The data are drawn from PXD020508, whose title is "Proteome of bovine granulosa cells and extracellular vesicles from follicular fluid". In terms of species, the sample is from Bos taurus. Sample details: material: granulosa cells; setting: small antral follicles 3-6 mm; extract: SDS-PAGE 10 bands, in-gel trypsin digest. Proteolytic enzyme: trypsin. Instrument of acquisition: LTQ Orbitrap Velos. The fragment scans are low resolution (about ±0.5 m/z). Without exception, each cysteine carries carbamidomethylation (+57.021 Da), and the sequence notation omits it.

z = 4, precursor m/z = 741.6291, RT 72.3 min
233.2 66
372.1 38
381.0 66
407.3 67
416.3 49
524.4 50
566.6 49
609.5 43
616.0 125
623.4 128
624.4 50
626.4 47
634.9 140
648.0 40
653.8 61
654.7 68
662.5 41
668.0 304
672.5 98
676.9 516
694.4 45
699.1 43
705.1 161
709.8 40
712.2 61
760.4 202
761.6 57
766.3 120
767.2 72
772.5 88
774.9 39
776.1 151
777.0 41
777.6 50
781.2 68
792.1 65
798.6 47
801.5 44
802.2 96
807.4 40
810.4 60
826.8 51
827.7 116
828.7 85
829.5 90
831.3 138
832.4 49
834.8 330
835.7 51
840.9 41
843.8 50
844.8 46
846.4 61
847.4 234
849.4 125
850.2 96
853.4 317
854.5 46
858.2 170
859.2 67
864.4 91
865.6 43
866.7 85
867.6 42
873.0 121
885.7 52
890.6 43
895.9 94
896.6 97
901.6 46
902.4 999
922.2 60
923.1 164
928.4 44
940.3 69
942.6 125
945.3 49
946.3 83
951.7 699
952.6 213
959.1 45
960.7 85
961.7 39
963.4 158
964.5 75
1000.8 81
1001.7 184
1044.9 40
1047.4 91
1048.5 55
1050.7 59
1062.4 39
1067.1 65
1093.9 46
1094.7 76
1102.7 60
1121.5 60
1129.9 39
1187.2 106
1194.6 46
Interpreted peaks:
y3: 407.3
y5: 623.4
y6: 760.4
y7: 831.3
y8: 960.7
y9: 1047.4
y10: 1194.6
y13^2: 776.1
y14^2: 849.4
y15^2: 923.1
y15^3: 616.0
y16^2: 951.7
y16^3: 634.9
y17^2: 1000.8
y17^3: 668.0
y18^2: 1050.7
y21^2: 1187.2
y22^3: 834.8
y23^3: 873.0
b8: 864.4
b9: 963.4
b17^2: 959.1
b19^2: 1067.1
b23^3: 853.4
b24^3: 902.4
b8-H2O: 846.4
a2: 233.2
y16-H2O^2 or y8-H2O: 942.6
y5 13C: 624.4
y6 13C: 761.6
y7 13C: 832.4
y8 13C: 961.7
b9 13C: 964.5
y9 13C: 1048.5
Possible sequences:
1. FISDKDASVVGFFKDLFSEAHSEFLK	firm, 99%
Modified residues: none
Molecular formula: C139H203N31O41
Monoisotopic mass: 2962.4753 Da
Intensity explained: 52%
Cleavages seen: 17 of 25
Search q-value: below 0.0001
Source protein: Protein disulfide-isomerase A3 (PDIA3, P38657)
Order not fixed by the main ion series: F1-S3, D6-S8, K14-L16, S22-E23, L25-K26